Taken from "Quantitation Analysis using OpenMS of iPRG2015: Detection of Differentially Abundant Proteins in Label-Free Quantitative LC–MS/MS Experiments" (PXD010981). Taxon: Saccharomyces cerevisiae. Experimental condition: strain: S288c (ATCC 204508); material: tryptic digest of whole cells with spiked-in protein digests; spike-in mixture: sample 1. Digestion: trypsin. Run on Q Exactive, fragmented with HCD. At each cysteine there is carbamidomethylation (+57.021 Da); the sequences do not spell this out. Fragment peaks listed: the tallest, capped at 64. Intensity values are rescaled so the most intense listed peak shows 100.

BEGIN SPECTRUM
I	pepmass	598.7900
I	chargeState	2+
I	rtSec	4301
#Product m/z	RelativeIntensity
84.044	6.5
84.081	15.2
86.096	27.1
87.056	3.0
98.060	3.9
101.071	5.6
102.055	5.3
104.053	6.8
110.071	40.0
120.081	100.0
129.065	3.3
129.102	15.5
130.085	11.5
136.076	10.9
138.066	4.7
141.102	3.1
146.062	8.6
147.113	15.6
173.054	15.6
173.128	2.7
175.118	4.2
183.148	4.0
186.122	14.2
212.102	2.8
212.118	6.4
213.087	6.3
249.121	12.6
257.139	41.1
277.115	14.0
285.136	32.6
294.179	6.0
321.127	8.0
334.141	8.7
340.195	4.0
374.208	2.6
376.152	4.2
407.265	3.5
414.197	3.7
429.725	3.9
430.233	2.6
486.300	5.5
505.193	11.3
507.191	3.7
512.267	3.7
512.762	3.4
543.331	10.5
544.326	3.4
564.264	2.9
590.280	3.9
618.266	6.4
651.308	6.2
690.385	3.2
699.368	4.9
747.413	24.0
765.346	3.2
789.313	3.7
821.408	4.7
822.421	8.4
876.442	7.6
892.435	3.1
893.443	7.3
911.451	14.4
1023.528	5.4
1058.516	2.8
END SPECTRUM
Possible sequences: {"(+42.01)-MFEGFGPNKK": 0.99}
Modifications: acetylation on the N-terminus
Theoretical neutral mass: 1195.5696 Da
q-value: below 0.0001
Precursor neutral mass: 1195.565 Da
Assignments:
  147.11 y1
  486.30 y4
  543.33 y5
  690.39 y6
  747.41 y7
  374.21 y7²⁺
  876.44 y8
  1023.53 y9
  512.27 y9²⁺
  321.13 b2
  507.19 b4
  129.10 y1-H2O
  130.09 y1-NH3
  429.73 y8-H2O²⁺
  146.06 a1
  590.28 precursor-NH3²⁺
  334.14 int FEG
  340.20 int PNK
  84.04 imm(E-H2O)
  84.08 imm(K-NH3)
  87.06 imm(N)
  102.06 imm(E)
  104.05 imm(M)
  120.08 imm(F)